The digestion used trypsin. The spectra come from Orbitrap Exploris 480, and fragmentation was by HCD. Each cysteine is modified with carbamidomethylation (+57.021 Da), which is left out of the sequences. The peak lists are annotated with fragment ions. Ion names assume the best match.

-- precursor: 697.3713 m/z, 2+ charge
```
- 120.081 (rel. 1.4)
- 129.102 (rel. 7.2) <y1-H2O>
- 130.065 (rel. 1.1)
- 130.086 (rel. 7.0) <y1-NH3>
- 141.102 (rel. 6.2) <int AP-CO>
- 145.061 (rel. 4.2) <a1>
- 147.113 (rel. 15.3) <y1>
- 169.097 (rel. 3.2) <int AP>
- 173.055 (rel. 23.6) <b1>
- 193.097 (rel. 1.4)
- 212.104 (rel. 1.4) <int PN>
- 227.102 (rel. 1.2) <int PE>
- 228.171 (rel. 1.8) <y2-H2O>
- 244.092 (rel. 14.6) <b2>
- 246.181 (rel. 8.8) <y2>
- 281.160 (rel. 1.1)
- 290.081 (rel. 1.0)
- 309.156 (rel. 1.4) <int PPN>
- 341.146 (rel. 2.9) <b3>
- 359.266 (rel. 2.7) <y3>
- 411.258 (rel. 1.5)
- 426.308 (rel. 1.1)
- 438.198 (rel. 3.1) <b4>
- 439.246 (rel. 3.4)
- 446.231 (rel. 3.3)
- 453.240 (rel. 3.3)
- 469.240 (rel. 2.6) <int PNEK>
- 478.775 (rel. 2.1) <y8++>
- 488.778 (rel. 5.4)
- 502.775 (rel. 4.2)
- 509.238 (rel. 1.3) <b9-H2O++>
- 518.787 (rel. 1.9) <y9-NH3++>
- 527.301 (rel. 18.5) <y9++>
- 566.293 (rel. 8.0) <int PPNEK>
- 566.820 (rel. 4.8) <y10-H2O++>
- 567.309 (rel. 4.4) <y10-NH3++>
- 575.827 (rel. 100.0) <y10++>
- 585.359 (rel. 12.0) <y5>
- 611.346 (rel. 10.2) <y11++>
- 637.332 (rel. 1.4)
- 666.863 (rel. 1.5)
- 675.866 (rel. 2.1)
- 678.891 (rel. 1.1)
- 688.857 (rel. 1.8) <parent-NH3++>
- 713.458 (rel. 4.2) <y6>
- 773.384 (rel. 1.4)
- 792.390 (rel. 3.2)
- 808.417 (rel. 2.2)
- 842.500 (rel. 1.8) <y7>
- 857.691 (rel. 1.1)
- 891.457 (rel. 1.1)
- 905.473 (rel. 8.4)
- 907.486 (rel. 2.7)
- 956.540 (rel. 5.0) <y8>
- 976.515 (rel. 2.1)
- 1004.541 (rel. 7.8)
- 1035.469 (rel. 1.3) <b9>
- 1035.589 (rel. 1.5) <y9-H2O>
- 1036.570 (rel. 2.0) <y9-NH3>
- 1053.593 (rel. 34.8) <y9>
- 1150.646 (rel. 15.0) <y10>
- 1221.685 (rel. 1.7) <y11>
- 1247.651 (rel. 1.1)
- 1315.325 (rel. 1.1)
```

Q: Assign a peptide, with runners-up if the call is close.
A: (carb)-EAPPNEKPEIVK (0.90)

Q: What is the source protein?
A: 40S ribosomal protein S15 (LOC113503424, A0A7E5WKH2), residues 68 to 79.